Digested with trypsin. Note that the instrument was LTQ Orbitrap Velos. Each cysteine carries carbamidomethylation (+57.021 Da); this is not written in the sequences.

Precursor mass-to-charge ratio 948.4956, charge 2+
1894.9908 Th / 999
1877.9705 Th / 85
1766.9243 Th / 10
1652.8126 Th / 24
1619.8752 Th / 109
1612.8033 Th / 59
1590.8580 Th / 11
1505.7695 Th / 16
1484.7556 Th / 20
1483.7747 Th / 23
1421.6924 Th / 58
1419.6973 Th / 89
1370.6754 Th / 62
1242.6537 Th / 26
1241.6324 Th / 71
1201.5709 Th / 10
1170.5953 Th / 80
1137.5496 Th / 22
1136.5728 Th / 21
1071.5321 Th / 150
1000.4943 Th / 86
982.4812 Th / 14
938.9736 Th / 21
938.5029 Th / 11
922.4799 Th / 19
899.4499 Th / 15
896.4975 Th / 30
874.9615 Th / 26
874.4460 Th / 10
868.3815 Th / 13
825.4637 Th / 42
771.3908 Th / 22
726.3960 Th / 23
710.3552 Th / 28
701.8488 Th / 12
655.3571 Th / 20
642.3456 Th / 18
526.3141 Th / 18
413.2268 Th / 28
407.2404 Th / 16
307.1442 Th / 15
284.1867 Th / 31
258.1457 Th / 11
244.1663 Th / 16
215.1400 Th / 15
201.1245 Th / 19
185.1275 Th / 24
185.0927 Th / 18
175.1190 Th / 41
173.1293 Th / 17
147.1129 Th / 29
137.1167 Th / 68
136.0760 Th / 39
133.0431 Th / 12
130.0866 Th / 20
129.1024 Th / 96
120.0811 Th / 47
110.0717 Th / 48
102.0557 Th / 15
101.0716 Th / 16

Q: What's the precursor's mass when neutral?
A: Mass (neutral) 1894.977 Da, computed as (m/z − 1.00728) × 2.

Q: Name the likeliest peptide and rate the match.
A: FK(+8)ELEAVATQEASEVAR(+10) [high]

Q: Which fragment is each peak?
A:
* 101.07 = immonium Q
* 102.06 = immonium E
* 120.08 = immonium F
* 185.13 = y1
* 284.19 = b2
* 413.23 = b3
* 526.31 = b4
* 642.35 = y6
* 655.36 = b5
* 726.40 = b6
* 771.39 = y7
* 825.46 = b7
* 874.96 = y16^2
* 896.50 = b8
* 899.45 = y8
* 982.48 = y9-18
* 1000.49 = y9
* 1071.53 = y10
* 1170.60 = y11
* 1241.63 = y12
* 1370.68 = y13
* 1483.77 = y14
* 1612.80 = y15

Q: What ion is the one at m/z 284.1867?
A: Identity of m/z 284.1867: b2 - the first 2 residues (FK), charge 1+.